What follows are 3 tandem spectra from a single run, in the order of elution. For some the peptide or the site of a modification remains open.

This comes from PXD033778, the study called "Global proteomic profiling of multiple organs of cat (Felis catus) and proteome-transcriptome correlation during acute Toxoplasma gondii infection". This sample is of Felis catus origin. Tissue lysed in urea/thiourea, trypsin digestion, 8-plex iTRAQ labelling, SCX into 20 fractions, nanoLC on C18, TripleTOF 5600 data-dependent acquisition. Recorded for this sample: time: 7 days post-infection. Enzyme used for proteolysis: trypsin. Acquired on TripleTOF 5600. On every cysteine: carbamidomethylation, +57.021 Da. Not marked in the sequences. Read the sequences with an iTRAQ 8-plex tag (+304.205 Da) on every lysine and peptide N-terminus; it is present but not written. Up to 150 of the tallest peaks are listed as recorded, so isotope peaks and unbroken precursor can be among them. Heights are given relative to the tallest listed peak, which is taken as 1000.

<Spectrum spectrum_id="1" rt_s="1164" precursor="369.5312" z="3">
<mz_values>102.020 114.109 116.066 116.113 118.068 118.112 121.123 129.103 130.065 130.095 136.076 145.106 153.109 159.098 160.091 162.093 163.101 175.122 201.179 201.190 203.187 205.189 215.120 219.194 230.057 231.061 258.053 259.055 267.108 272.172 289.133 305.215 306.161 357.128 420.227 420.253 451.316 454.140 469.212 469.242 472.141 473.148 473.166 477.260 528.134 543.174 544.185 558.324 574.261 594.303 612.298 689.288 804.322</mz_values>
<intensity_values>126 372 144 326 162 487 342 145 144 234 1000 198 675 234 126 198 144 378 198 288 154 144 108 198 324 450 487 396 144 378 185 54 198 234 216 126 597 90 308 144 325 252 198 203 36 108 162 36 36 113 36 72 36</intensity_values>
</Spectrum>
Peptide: none found

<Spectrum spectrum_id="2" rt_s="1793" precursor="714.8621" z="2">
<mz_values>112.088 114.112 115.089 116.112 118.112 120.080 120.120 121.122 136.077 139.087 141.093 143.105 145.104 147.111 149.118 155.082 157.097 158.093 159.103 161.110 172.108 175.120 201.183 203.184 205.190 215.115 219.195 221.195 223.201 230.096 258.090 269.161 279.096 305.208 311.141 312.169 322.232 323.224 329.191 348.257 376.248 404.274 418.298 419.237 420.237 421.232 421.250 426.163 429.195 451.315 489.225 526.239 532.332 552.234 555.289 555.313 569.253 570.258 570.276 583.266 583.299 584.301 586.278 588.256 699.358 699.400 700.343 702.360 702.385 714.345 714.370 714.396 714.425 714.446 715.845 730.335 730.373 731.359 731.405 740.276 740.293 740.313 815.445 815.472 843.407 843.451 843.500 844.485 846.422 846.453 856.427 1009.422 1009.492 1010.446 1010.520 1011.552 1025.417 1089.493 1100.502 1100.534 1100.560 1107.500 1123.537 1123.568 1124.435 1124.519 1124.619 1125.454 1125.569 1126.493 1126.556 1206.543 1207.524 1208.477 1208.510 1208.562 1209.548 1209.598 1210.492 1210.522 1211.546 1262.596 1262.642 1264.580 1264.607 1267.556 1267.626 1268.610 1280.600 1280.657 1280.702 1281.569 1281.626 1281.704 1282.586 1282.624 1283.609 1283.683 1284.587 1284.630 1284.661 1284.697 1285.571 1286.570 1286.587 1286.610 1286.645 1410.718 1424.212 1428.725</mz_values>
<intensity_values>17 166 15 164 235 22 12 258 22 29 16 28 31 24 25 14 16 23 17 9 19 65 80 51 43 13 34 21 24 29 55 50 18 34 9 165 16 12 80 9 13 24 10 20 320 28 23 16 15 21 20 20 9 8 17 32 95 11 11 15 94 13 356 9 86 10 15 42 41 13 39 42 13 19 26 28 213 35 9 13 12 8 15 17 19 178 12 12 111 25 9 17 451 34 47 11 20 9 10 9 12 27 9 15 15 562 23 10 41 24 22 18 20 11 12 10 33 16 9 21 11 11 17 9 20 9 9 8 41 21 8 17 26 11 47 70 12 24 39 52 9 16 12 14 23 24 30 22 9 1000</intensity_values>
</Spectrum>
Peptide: none found

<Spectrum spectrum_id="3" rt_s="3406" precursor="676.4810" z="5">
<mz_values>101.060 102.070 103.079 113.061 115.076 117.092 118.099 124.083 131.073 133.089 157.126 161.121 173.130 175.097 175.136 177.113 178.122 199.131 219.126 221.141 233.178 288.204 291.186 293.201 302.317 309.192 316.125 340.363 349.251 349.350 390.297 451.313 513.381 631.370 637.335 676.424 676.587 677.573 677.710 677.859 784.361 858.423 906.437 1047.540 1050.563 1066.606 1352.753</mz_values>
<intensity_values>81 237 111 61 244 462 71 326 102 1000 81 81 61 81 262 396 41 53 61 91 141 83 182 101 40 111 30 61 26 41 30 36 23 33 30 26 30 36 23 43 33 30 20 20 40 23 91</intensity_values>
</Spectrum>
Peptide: no confident match